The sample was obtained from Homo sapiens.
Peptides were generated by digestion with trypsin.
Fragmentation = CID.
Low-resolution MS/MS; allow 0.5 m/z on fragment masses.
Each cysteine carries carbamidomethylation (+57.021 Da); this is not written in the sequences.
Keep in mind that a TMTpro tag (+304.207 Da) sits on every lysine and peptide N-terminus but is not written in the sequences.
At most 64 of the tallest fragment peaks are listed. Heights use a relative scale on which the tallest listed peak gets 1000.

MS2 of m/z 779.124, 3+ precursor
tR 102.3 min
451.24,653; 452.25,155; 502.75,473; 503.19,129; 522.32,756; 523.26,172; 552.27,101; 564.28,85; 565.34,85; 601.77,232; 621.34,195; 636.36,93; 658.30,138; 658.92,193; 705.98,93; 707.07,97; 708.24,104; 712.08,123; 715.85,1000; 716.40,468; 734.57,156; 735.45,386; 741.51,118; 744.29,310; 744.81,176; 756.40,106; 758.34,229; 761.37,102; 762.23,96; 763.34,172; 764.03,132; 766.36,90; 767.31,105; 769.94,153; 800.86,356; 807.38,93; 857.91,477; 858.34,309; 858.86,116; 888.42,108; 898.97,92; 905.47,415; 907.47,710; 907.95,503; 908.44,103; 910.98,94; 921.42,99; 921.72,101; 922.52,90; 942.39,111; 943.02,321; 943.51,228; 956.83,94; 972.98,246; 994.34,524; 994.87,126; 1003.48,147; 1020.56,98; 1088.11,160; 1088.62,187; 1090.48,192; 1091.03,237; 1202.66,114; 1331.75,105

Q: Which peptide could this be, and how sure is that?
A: SRPPFDVVIDGLNVAK (0.99)

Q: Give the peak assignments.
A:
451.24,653 y1+; 452.25,155 y1+ M+1; 502.75,473 b6++; 503.19,129 unknown; 522.32,756 y2+; 523.26,172 y2+ M+1; 552.27,101 b7++; 564.28,85 unknown; 565.34,85 unknown; 601.77,232 b8++; 621.34,195 y3+; 636.36,93 unknown; 658.30,138 b9++; 658.92,193 unknown; 705.98,93 unknown; 707.07,97 unknown; 708.24,104 unknown; 712.08,123 unknown; 715.85,1000 b10++; 716.40,468 unknown; 734.57,156 unknown; 735.45,386 y4+; 741.51,118 unknown; 744.29,310 b11++; 744.81,176 unknown; 756.40,106 unknown; 758.34,229 unknown; 761.37,102 unknown; 762.23,96 unknown; 763.34,172 unknown; 764.03,132 unknown; 766.36,90 unknown; 767.31,105 unknown; 769.94,153 unknown; 800.86,356 b12++; 807.38,93 unknown; 857.91,477 b13++; 858.34,309 unknown; 858.86,116 unknown; 888.42,108 unknown; 898.97,92 unknown; 905.47,415 y6+; 907.47,710 b14++; 907.95,503 unknown; 908.44,103 unknown; 910.98,94 unknown; 921.42,99 unknown; 921.72,101 unknown; 922.52,90 unknown; 942.39,111 unknown; 943.02,321 b15++; 943.51,228 unknown; 956.83,94 unknown; 972.98,246 y15++; 994.34,524 unknown; 994.87,126 unknown; 1003.48,147 y7-NH3+; 1020.56,98 y7+; 1088.11,160 unknown; 1088.62,187 unknown; 1090.48,192 unknown; 1091.03,237 unknown; 1202.66,114 b8+; 1331.75,105 y10+